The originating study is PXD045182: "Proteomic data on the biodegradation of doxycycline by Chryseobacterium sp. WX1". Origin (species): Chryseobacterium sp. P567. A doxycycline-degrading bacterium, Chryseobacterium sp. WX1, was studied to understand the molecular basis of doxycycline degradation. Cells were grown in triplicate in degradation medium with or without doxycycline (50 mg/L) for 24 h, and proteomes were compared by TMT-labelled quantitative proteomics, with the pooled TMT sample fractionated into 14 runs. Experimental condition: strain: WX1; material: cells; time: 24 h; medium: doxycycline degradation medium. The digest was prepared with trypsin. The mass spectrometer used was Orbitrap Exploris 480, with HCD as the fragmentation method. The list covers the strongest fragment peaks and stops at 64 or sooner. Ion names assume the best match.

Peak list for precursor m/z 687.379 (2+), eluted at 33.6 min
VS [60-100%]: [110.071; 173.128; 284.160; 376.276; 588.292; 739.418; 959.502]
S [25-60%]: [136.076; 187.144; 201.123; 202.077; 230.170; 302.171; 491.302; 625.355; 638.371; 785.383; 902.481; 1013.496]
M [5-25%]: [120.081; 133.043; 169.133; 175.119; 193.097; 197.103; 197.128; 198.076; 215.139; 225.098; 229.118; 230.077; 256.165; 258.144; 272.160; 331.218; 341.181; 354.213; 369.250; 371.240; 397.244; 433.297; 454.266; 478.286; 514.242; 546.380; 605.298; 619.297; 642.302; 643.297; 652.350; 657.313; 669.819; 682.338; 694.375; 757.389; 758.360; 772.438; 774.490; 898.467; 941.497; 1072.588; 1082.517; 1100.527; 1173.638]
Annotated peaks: Imm-F 120.081, Imm-Y 136.076, a2+ 173.128, internal LT-CO 187.144, internal LT-H2O 197.128, b2+ 201.123, internal LT 215.139, tag ion 230.170, internal TLG 272.160, b3-H2O+ 284.160, b3+ 302.171, y1+ 376.276, b4-H2O+ 397.244, b5-H2O+ 454.266, y2+ 491.302, y3+ 638.371, y4+ 739.418, y5+ 902.481, y6-H2O+ 941.497, y6+ 959.502, y7+ 1072.588, y8+ 1173.638
Candidate: SLTLGYTFDK(tmt)
Chance of being right: 99%
Lower-ranked matches: none in contention
Modified residues: a TMT 6/10/11-plex tag on K10
Formula: C61[13C]4H101N12[15N]O19
Share of listed intensity explained: 59%
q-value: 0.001
Order taken from the database: S1-L2